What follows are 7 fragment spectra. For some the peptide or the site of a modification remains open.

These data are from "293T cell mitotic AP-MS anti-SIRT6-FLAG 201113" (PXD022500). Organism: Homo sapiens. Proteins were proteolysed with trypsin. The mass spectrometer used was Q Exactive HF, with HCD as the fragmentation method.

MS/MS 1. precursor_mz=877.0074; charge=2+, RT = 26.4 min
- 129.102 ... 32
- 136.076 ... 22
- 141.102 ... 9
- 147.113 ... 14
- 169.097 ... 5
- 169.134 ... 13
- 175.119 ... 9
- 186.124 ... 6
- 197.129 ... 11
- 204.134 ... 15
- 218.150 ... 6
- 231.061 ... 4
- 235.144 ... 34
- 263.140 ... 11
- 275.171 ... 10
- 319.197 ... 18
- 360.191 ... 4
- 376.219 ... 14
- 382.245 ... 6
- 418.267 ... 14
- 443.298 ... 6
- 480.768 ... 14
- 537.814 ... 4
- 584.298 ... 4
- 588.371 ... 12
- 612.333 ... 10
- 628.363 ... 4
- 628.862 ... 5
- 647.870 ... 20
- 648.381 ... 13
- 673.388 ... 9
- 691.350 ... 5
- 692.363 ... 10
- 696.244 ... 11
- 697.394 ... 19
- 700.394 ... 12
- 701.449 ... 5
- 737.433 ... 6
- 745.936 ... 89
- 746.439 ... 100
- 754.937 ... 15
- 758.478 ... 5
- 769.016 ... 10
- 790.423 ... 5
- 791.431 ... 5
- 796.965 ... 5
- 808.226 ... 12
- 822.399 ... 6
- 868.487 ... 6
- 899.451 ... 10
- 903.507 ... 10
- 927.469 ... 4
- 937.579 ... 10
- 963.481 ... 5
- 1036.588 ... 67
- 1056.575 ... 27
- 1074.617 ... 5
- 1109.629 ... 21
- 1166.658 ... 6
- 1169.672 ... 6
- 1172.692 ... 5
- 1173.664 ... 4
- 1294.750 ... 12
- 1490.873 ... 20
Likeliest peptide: YVPVK[+57.0215]GDHVIGIVTAK
Certainty: low, 40%
Other candidates: YVPVKGD[+57.0215]HVIGIVTAK, very low, 30%
The site of the modification is ambiguous.
Interpreted peaks under the best match: y1-H2O = 129.10, imm(Y) = 136.08, y1 = 147.11, y2 = 218.15, a2 = 235.14, b2 = 263.14, y3 = 319.20, b3 = 360.19, int PVK[+57.0215] = 382.25, y4 = 418.27, y6 = 588.37, y12^2+ = 647.87, int PVK[+57.0215]GDH = 691.35, y7 = 701.45, y14-NH3^2+ = 737.43, y14^2+ = 745.94, y14^2+ isotope = 746.44, prec-NH3^2+ = 868.49, y9 = 937.58, y11 = 1109.63, y12 = 1294.75, y14 = 1490.87

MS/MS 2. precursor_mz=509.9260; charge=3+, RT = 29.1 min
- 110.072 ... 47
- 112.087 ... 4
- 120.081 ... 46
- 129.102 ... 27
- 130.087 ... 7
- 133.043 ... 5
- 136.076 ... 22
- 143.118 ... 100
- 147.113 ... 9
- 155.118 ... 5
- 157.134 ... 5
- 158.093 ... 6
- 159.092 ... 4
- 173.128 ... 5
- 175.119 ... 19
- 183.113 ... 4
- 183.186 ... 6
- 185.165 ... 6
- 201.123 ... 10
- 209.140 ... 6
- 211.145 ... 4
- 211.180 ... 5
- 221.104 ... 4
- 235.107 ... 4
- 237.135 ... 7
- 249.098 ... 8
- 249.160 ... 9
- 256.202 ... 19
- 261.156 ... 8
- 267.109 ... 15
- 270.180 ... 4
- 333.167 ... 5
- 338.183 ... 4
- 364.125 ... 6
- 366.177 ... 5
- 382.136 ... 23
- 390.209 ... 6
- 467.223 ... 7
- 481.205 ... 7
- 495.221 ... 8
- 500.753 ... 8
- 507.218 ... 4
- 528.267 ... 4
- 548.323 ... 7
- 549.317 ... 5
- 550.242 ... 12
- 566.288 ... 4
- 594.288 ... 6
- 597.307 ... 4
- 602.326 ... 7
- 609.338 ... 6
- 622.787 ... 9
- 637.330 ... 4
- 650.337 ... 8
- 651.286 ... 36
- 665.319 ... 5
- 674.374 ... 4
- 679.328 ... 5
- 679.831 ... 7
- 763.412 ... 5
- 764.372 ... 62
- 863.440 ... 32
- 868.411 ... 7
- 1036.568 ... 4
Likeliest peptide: [+57.0215]-LLDEHVLTC[+57.0215]TNR
Certainty: high, 90%
Other candidates: none
Interpreted peaks: imm(H) = 110.07, imm(R-NH3) = 112.09, imm(C(cam)) = 133.04, a1 = 143.12, y1-NH3 = 158.09, y1 = 175.12, int HV-CO = 209.14, int HV = 237.14, a2 = 256.20, y4-NH3^2+ = 267.11, b5^2+ = 333.17, int DEH-H2O = 364.13, int EHV = 366.18, int DEH = 382.14, y3 = 390.21, int DEHV = 481.21, int LDEH = 495.22, y8^2+ = 500.75, b4 = 528.27, y4 = 550.24, y10^2+ = 622.79, a5 = 637.33, y5 = 651.29, b5 = 665.32, y11^2+ = 679.33, y11^2+ isotope = 679.83, y6 = 764.37, y7 = 863.44

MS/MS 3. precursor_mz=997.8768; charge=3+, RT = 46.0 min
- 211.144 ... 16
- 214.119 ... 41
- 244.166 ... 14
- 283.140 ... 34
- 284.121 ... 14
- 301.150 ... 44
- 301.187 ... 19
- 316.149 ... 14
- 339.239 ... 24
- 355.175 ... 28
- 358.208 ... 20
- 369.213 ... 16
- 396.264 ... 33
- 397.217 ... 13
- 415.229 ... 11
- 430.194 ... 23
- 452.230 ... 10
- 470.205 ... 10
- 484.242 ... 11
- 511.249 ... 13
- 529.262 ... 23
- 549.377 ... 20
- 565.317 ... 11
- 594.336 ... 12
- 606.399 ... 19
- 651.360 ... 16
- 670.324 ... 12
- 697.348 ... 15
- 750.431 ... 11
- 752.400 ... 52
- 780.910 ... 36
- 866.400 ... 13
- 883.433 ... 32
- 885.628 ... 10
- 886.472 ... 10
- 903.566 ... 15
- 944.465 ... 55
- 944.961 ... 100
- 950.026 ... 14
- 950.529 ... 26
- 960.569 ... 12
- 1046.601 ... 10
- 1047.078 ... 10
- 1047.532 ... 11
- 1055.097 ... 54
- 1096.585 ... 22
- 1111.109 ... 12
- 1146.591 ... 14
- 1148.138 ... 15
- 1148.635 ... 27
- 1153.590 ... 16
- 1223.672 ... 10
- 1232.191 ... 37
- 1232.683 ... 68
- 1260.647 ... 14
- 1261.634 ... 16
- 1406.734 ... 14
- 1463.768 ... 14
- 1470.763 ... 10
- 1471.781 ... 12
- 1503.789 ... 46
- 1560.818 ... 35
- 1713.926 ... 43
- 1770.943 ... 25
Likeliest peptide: VNSLDPAWPIK[+57.0215]PLPPNVNTSSIHVNPK
Certainty: low, 55%
Other candidates: VNSLDPAWPIKPLPPNVNTSSIH[+57.0215]VNPK, very low, 15%
The site of the modification is ambiguous.
Interpreted peaks under the best match: int PI = 211.14, b2 = 214.12, y2 = 244.17, b3-H2O = 283.14, b3-NH3 = 284.12, b3 = 301.15, int SLD = 316.15, int PAW = 355.18, y3 = 358.21, int PIK[+57.0215] = 396.26, int NSLD = 430.19, int PAWP = 452.23, int DPAW = 470.21, b5-H2O = 511.25, b5 = 529.26, int PAWPI = 565.32, y5 = 594.34, int PIK[+57.0215]PL = 606.40, b7 = 697.35, int PAWPIK[+57.0215] = 750.43, y14^2+ = 752.40, b8-NH3 = 866.40, b8 = 883.43, y17^2+ = 950.03, y17^2+ isotope = 950.53, y19^2+ = 1055.10, y10 = 1096.59, y20^2+ = 1148.14, y20^2+ isotope = 1148.64, y22-NH3^2+ = 1223.67, y22^2+ = 1232.19, y22^2+ isotope = 1232.68, y13 = 1406.73, y14 = 1503.79, y16 = 1713.93

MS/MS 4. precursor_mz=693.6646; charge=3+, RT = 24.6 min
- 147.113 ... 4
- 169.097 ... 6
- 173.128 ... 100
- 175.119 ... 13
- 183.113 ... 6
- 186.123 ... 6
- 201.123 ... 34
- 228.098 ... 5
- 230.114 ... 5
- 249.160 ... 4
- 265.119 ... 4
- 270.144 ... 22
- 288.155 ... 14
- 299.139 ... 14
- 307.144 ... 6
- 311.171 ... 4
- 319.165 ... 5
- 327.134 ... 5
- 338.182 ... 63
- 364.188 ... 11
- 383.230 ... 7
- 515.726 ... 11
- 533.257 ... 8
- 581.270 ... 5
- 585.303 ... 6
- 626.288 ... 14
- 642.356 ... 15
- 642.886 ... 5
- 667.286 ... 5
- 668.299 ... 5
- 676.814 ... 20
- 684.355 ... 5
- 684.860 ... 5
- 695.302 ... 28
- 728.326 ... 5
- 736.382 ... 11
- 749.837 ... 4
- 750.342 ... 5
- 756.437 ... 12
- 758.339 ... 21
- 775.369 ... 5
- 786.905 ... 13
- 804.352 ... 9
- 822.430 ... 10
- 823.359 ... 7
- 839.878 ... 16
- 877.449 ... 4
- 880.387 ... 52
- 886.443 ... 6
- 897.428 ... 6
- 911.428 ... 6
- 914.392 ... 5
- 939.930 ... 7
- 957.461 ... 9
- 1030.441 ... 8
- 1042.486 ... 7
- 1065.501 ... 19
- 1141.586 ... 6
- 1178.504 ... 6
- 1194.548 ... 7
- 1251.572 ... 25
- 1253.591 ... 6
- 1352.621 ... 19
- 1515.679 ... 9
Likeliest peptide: SISLYYTGEK[+57.0215]GQNQDYR
Certainty: high, 90%
Other candidates: none
Interpreted peaks: a2 = 173.13, y1 = 175.12, b2-H2O = 183.11, b2 = 201.12, int YT = 265.12, b3-H2O = 270.14, b3 = 288.16, int YY-CO = 299.14, int YY = 327.13, y2 = 338.18, int SLY = 364.19, b4-H2O = 383.23, y8^2+ = 533.26, y4 = 581.27, y10^2+ = 626.29, y11-NH3^2+ = 668.30, y11^2+ = 676.81, y5 = 695.30, y12-NH3^2+ = 749.84, y12-NH3^2+ isotope = 750.34, y12^2+ = 758.34, y6 = 823.36, y13^2+ = 839.88, y7 = 880.39, y15^2+ = 939.93, y8 = 1065.50, y9 = 1194.55, y10 = 1251.57, y11 = 1352.62, y12 = 1515.68

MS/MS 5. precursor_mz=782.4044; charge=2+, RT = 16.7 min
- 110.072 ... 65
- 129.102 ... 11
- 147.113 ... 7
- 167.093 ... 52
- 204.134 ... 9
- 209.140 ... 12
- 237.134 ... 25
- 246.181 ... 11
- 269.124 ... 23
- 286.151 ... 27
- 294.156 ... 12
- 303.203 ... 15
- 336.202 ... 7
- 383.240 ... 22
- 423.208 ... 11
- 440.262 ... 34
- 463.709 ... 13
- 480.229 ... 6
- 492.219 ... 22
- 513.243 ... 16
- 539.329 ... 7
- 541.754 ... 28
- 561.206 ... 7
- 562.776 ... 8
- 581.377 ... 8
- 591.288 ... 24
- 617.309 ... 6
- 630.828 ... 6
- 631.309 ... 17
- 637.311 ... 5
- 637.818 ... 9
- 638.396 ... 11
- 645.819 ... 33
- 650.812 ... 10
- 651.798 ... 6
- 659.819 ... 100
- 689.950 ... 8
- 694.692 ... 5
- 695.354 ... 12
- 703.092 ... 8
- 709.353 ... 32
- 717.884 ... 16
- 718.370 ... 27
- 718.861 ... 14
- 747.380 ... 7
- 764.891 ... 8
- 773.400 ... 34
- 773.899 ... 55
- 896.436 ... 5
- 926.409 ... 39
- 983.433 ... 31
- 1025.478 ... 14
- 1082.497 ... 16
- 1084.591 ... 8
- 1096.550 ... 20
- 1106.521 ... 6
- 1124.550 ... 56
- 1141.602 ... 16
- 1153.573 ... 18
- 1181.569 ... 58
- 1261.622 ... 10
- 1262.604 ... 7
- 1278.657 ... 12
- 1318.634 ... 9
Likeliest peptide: ERHPGSFDVVH[+57.0215]VK
Certainty: moderate, 70%
Other candidates: none
Interpreted peaks: imm(H) = 110.07, y1-H2O = 129.10, y1 = 147.11, y2 = 246.18, b2-NH3 = 269.12, b2 = 286.15, int VH[+57.0215] = 294.16, b3 = 423.21, y3 = 440.26, b8^2+ = 463.71, b9^2+ = 513.24, y4 = 539.33, b10^2+ = 562.78, y11-H2O^2+ = 630.83, y5 = 638.40, b11-H2O^2+ = 650.81, b11^2+ = 659.82, b12^2+ = 709.35, y12^2+ = 717.88, prec-H2O^2+ = 773.40, prec-NH3^2+ = 773.90, b8 = 926.41, b9 = 1025.48, a10 = 1096.55, b10 = 1124.55, y10 = 1141.60, y11-NH3 = 1261.62, y11 = 1278.66, b11 = 1318.63

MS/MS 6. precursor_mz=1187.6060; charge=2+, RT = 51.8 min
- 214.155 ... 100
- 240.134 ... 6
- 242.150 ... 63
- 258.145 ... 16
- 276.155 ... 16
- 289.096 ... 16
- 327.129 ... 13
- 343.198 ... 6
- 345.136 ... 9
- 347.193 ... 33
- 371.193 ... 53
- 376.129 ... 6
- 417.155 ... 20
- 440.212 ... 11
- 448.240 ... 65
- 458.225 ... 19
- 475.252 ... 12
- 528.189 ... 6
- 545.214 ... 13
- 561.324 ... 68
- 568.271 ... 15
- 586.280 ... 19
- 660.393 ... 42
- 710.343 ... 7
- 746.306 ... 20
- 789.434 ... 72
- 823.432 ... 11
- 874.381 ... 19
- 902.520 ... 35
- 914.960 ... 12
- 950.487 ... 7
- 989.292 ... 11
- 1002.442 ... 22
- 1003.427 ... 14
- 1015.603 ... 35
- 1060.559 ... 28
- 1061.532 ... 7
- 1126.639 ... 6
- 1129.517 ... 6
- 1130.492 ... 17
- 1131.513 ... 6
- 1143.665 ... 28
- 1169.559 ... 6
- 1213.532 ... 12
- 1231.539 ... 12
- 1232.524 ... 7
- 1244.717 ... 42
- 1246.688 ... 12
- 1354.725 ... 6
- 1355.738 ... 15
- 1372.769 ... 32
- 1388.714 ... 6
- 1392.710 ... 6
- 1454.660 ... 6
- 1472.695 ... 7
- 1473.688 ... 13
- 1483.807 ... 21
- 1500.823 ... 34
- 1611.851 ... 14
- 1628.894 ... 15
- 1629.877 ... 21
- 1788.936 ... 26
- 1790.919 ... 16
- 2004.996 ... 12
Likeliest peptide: [+57.0215]-ALESQC[+57.0215]QQQTQLIEVLTAEK
Certainty: moderate, 75%
Other candidates: none
Interpreted peaks: a2 = 214.16, b2 = 242.15, y2-H2O = 258.15, y2 = 276.16, int QC[+57.0215] = 289.10, a3 = 343.20, y3 = 347.19, b3 = 371.19, int SQC[+57.0215] = 376.13, int QC[+57.0215]Q = 417.16, b4-H2O = 440.21, y4 = 448.24, b4 = 458.23, int QC[+57.0215]QQ = 545.21, y5 = 561.32, b5-H2O = 568.27, b5 = 586.28, y6 = 660.39, b6 = 746.31, y7 = 789.43, b7 = 874.38, y8 = 902.52, y16-NH3^2+ = 950.49, b8 = 1002.44, y9 = 1015.60, y10-NH3 = 1126.64, b9 = 1130.49, y10 = 1143.67, b10-H2O = 1213.53, b10 = 1231.54, y11 = 1244.72, y12-NH3 = 1355.74, y12 = 1372.77, b12-H2O = 1454.66, b12 = 1472.70, y13-NH3 = 1483.81, y13 = 1500.82, y14-NH3 = 1611.85, y14 = 1628.89, y15 = 1788.94

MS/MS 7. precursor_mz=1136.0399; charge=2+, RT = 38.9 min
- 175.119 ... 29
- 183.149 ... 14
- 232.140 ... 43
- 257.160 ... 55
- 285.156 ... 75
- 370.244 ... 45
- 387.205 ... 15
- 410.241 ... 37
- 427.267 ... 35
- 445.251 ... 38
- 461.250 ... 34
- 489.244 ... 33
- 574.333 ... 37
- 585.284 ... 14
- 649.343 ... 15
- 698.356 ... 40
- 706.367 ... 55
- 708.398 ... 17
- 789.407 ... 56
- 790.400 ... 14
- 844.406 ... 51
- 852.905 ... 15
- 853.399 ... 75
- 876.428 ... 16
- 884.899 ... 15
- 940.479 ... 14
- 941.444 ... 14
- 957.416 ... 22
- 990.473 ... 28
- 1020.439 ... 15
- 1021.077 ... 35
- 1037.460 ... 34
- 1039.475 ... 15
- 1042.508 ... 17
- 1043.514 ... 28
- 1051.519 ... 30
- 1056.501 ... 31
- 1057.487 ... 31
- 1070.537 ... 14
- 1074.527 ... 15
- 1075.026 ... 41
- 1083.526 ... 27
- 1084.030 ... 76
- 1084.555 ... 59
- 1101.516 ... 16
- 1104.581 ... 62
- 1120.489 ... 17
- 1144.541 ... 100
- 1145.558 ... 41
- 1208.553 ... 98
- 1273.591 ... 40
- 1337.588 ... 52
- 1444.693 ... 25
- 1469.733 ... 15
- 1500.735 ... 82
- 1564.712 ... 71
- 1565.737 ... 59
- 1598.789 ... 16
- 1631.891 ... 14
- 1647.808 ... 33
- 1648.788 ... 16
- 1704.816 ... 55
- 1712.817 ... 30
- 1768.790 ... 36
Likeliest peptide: IGGGIGFGGLEAM[+57.0215]NSM[+15.9949]GGFGGVGR
Certainty: very low, 30%
Other candidates: none
Interpreted peaks: y1 = 175.12, y2 = 232.14, a4 = 257.16, b4 = 285.16, y5 = 445.25, y7 = 649.34, b9-H2O = 698.36, y8 = 706.37, y9 = 853.40, y10-CH4SO = 876.43, b11-H2O = 940.48, y11-CH4SO = 990.47